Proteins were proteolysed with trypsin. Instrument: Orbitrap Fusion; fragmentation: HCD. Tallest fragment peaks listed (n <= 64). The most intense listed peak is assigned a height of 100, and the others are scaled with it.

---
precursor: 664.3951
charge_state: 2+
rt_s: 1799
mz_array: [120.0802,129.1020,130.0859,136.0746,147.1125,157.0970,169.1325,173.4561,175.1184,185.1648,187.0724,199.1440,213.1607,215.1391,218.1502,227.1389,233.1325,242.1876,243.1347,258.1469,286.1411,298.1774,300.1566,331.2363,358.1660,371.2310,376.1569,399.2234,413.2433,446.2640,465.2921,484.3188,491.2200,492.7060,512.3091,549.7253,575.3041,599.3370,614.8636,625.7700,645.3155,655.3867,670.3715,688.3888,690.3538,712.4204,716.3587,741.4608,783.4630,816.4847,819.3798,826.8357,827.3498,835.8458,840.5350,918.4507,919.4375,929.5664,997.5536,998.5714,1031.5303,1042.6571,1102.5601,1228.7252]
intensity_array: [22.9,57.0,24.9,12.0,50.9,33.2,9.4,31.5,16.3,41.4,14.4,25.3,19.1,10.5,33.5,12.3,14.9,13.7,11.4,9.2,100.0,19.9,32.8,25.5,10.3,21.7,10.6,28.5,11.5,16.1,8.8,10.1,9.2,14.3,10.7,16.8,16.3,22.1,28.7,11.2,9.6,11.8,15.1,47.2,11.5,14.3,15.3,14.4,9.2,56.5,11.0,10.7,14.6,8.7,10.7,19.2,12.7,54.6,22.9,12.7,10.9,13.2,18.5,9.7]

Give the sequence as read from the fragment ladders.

Taking the precursor at m/z 664.3951 with its charge of 2+, we get a neutral mass of 1326.776 Da.

The y series goes from the C-terminus, and its starting value is water plus a proton (19.018):
y1 147.1125: +128.0947 = K
y2 218.1502: +71.0377 = A
y3 331.2363: +113.0861 = L/I
y4 446.2640: +115.0277 = D
y5 575.3041: +129.0401 = E
y6 688.3888: +113.0847 = L/I
y7 816.4847: +128.0959 = K
y8 929.5664: +113.0817 = L/I
y9 1042.6571: +113.0907 = L/I
y(n) 1228.7252: +186.0681 = a gap consistent with W, or A + D, or E + G
Last y -> MH+ (whole peptide): 99.06 = V

b series, N-terminal residue first, counted from a proton (1.007):
b(n) 157.0970: +156.0897 = a gap consistent with R, or G + V
b(n) 286.1411: +129.0441 = E
b(n) 399.2234: +113.0823 = L/I
b(n) 512.3091: +113.0857 = L/I
b(n) 997.5536: +485.2445 = unidentified residues
Delta mass, final b ion to full peptide (MH+ minus water): 312.22 = a mass that would fit R + R

b 157.0970 plus y 1228.7252 differs from the neutral mass plus two protons by 57.03 = G

Calculated mass 1326.776 Da; matched peptide VGEILKLEDLAK. These steps cannot tell L from I.

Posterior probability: 99%
Peak labels:
147.11: y1
218.15: y2
331.24: y3
446.26: y4
575.30: y5
688.39: y6
816.48: y7
929.57: y8
465.29: y8++
1042.66: y9
1228.73: y11
614.86: y11++
157.10: b2
286.14: b3
399.22: b4
512.31: b5
997.55: b9
130.09: y1-NH3
670.37: y6-H2O
129.10: a2
258.15: a3
371.23: a4
655.39: p-H2O++
187.07: GE internal
215.14: EI-CO internal
242.19: LK internal
243.13: EI internal
300.16: GEI internal
413.24: GEIL internal